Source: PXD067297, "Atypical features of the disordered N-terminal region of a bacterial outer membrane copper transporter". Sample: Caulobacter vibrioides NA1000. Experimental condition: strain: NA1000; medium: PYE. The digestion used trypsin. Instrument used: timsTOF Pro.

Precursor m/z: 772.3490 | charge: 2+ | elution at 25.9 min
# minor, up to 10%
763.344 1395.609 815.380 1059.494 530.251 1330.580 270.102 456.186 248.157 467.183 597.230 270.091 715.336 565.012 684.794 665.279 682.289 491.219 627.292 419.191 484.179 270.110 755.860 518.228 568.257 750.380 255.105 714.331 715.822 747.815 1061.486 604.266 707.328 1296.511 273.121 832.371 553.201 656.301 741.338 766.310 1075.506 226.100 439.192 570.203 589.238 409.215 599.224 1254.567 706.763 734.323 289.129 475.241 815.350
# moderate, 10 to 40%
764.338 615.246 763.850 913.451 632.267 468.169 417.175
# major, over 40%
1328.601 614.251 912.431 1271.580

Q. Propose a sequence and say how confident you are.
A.
* NTGPDFPTSSYETK (confidence 99%)

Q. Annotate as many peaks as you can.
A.
| m/z | ion |
|---|---|
| 1328.60 | y12 |
| 614.25 | b6-H2O |
| 912.43 | y8 |
| 1271.58 | y11 |
| 615.25 | b6-NH3 |
| 763.85 | prec-NH3++ |
| 632.27 | b6 |
| 468.17 | b5-NH3 |
| 417.18 | internal GPDF |
| 763.34 | prec-H2O++ |
| 815.38 | y7 |
| 1059.49 | y9 |
| 530.25 | y9++ |
| 248.16 | y2 |
| 467.18 | b5-H2O |
| 715.34 | y13++ |
| 665.28 | internal PTSSYE |
| 627.29 | y5 |
| 270.11 | internal GPD |
| 255.11 | b3-H2O |
| 714.33 | y6 |
| 273.12 | b3 |
| 656.30 | y12-NH3++ |
| 1254.57 | y11-NH3 |

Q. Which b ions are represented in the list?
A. b3 and b6.